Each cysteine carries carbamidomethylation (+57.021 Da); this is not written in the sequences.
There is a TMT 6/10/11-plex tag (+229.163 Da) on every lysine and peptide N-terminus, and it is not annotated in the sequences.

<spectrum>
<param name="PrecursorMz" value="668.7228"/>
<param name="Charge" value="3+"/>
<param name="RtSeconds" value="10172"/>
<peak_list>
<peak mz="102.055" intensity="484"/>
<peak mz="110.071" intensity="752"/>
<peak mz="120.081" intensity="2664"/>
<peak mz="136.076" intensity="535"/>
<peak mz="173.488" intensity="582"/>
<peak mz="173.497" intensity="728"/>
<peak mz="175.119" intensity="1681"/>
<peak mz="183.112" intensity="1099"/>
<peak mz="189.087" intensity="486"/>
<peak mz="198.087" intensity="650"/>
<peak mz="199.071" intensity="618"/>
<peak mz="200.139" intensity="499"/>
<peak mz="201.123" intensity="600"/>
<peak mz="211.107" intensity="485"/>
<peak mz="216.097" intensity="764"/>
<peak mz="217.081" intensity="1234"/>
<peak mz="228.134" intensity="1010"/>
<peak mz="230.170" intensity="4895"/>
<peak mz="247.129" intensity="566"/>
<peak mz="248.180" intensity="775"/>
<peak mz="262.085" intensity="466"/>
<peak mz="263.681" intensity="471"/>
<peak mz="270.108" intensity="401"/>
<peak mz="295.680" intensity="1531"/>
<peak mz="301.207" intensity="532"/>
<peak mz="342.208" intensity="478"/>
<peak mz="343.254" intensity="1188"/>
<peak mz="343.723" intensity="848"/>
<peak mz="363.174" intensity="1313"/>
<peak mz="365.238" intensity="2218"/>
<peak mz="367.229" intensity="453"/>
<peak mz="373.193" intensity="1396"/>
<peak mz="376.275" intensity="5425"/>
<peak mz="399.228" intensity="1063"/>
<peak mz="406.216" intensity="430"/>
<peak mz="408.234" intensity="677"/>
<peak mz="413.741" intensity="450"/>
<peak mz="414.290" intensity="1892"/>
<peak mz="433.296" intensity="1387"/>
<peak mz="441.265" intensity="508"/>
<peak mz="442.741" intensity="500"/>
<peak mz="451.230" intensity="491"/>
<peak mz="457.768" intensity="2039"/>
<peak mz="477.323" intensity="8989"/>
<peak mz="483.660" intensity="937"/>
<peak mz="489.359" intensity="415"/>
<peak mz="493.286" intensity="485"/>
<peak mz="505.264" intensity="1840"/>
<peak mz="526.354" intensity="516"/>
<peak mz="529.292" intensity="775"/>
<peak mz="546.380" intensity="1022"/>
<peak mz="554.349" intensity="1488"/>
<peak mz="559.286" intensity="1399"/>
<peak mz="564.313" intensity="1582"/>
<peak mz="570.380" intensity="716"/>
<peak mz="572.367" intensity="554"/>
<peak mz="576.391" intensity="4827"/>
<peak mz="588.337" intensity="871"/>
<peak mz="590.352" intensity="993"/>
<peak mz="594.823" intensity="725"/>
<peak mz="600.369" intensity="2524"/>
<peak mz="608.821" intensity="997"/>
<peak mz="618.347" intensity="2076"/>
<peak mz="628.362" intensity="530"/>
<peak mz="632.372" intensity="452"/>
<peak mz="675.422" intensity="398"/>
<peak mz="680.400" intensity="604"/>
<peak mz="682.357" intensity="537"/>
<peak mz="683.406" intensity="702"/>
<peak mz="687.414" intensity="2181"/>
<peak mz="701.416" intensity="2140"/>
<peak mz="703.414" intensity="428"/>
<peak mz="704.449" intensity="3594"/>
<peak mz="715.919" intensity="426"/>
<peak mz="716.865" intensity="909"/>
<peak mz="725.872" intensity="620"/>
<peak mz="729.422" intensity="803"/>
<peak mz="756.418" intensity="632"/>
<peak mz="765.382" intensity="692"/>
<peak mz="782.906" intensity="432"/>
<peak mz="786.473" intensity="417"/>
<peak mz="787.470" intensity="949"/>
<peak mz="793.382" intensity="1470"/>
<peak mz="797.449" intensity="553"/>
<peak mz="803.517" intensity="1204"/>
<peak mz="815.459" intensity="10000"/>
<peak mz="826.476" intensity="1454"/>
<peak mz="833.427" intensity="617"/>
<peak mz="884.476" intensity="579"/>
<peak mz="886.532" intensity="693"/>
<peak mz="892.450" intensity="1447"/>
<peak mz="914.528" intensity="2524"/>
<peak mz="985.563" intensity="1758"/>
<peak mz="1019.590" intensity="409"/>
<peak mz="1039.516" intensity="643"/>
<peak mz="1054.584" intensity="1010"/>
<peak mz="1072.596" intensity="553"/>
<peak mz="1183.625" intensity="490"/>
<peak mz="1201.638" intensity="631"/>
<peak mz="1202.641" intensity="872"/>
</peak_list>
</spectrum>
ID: LAWTNVASEVQVTK 99%
Mass error: +0.4 ppm; Explained intensity: 53%; Precursor neutral mass: 2003.147 Da; Residues the ladder does not order: none
Fragment ions: 815.459 is b(5)+, 477.323 is y(2)+, 376.275 is y(1)+, 230.170 is whole tag, 576.391 is y(3)+, 704.449 is y(4)+, 600.369 is b(3)+, 914.528 is b(6)+, 701.416 is b(4)+, 414.290 is b(2)+, 985.563 is b(7)+, 217.081 is int(SE), 803.517 is y(5)+, 343.254 is b(1)+, 183.112 is int(VT-H2O), 1054.584 is b(8)-H2O+, 228.134 is int(VQ), 787.470 is a(5)+, 1202.641 is b(9)+ iso1, 343.723 is y(4)-H2O++, 216.097 is int(TN), 683.406 is b(4)-H2O+, 886.532 is a(6)+, 198.087 is int(TN-H2O), 1201.638 is b(9)+, 199.071 is int(SE-H2O), 201.123 is int(VT), 797.449 is b(5)-H2O+, 1072.596 is b(8)+, 200.139 is int(VQ-CO), 1183.625 is b(9)-H2O+, 189.087 is int(SE-CO), 102.055 is E immonium, 1019.590 is y(7)+

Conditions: Species sampled: Sus scrofa domesticus. The sample: strain: Large White; material: myocardial tissue. Peptides were produced with trypsin as the protease. Peptides were fragmented with HCD and the spectra were recorded on Orbitrap Fusion.